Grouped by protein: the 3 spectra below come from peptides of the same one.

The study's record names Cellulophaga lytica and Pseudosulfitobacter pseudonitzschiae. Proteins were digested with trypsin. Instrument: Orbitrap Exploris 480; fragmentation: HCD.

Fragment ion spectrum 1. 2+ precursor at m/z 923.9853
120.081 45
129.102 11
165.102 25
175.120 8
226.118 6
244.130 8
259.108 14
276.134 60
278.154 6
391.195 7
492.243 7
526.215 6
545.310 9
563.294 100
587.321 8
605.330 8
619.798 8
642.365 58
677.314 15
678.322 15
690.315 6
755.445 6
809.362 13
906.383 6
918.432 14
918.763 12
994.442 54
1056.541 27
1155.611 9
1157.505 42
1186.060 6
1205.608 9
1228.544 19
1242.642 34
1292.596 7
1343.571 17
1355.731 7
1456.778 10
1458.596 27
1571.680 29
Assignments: 120.08 F immonium, 129.10 y1-H2O, 226.12 b2-H2O, 244.13 b2, 278.15 y2, 391.20 b3, 492.24 b4, 545.31 y5, 587.32 b5-H2O, 605.33 b5, 642.37 y6, 755.45 y7, 1056.54 y10, 1155.61 y11, 1205.61 b11, 1242.64 y12, 1355.73 y13, 1456.78 y14
Sequence: DKFTISVGDELPPGIMK (high, 99%)

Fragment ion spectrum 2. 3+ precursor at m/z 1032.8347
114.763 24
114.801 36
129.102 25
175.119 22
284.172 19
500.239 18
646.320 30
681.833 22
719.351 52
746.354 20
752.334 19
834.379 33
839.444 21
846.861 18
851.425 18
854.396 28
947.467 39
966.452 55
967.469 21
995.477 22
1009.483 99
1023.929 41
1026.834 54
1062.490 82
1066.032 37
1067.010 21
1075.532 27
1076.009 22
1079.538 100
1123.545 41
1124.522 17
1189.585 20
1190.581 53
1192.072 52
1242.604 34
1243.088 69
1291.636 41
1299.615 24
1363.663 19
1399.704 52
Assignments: 175.12 y1, 500.24 b5, 646.32 y11++, 681.83 y12++, 719.35 y6, 746.35 y13++, 834.38 y7, 851.43 b8, 854.40 y15++, 947.47 y8, 966.45 b9, 1009.48 y18++, 1026.83 p-H2O+++, 1062.49 y9, 1066.03 y19++, 1067.01 b20-NH3++, 1075.53 b20++, 1079.54 b10, 1123.55 y20++, 1189.59 b22++, 1190.58 y10, 1192.07 y21++, 1242.60 y22++, 1291.64 y11, 1363.66 y24++
Sequence: LGAEELTHDIPNVSEEATKDLDENGMIR (high, 99%)

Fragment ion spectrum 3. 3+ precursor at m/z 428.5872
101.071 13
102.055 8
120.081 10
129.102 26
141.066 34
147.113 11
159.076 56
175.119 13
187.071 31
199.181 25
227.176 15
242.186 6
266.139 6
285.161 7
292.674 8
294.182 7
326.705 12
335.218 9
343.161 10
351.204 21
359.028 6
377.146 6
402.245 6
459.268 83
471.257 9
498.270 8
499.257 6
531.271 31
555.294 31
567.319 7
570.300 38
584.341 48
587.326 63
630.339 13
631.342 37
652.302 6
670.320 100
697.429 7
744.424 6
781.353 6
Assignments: 101.07 Q immonium, 175.12 y1, 242.19 b2, 292.67 b5++, 343.16 int LND, 402.25 y3, 459.27 y4, 471.26 int KLND, 567.32 b5-NH3, 570.30 y5-NH3, 584.34 b5, 587.33 y5, 697.43 b6
Sequence: IKLNDLQGNLR (high, 99%)

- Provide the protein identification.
  DNA-directed RNA polymerase subunit beta (rpoB, F0RA30, Cellulophaga lytica).

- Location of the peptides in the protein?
  LGAEELTHDIPNVSEEATKDLDENGMIR (809-836), IKLNDLQGNLR (1002-1012), DKFTISVGDELPPGIMK (1014-1030).

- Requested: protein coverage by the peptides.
  The peptides include 56 of the 1269 residues of the protein (4%).